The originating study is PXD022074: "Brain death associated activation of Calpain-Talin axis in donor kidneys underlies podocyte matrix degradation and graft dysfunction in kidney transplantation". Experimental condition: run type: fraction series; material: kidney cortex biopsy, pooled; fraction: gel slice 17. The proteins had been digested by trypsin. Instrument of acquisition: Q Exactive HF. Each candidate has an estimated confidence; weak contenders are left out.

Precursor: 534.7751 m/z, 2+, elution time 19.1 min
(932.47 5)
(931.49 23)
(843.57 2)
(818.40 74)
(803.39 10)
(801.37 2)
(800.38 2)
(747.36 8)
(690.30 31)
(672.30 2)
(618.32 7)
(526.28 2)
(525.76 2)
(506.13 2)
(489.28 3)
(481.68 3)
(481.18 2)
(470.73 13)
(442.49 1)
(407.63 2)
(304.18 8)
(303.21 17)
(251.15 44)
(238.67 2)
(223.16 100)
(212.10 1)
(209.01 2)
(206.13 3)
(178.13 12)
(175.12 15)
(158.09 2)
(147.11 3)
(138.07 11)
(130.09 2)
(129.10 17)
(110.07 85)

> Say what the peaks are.
147.11 = y1 | 303.21 = y2 | 489.28 = y4 | 618.32 = y5 | 747.36 = y6 | 818.40 = y7 | 931.49 = y8 | 251.15 = b2 | 129.10 = y1-H2O | 130.09 = y1-NH3 | 801.37 = y7-NH3 | 304.18 = b3-H2O | 223.16 = a2 | 110.07 = immonium H

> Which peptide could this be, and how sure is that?
#1 HIAEEADRK (prob. 99%)

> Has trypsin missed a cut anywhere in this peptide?
Total missed: 1 (after R8).

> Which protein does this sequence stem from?
Tropomyosin alpha-3 chain (TPM3, P06753), residues 154 to 162; the same sequence is also encoded elsewhere (other genes: 1).

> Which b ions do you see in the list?
b2.

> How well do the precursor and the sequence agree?
Since the calculated m/z is 534.7753, the error works out to -0.3 ppm.